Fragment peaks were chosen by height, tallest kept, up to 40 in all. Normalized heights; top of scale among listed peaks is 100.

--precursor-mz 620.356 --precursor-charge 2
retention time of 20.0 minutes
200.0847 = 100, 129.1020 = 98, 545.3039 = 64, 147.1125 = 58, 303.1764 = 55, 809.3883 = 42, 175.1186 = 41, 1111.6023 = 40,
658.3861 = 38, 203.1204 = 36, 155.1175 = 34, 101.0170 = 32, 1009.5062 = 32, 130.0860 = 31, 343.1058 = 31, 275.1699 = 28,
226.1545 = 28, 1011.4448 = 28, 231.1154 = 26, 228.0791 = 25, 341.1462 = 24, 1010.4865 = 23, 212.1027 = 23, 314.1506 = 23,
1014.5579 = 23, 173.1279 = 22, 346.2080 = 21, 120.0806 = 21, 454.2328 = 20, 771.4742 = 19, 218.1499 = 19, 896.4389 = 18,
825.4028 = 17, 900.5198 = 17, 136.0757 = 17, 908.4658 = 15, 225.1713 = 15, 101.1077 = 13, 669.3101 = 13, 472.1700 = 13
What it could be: {"KPNELIGAAAGAK": "confident, 99%"}
Mods: none; Formula: C54H94N16O17; Monoisotopic mass: 1238.6983 Da; Explained intensity: 42%; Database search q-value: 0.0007; Precursor neutral mass: 1238.697 Da
Fragment ions: 147.1125 [y1], 218.1499 [y2], 275.1699 [y3], 346.2080 [y4], 545.3039 [y7], 658.3861 [y8], 771.4742 [y9], 900.5198 [y10], 1014.5579 [y11], 1111.6023 [y12], 226.1545 [b2], 129.1020 [y1-H2O], 130.0860 [y1-NH3], 101.1077 [a1], 341.1462 [int. PNE]

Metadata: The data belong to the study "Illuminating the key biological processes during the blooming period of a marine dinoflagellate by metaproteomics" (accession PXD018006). Derived from Prorocentrum donghaiense. Digestion protease: trypsin. MS/MS on Q Exactive HF, fragmentation by HCD.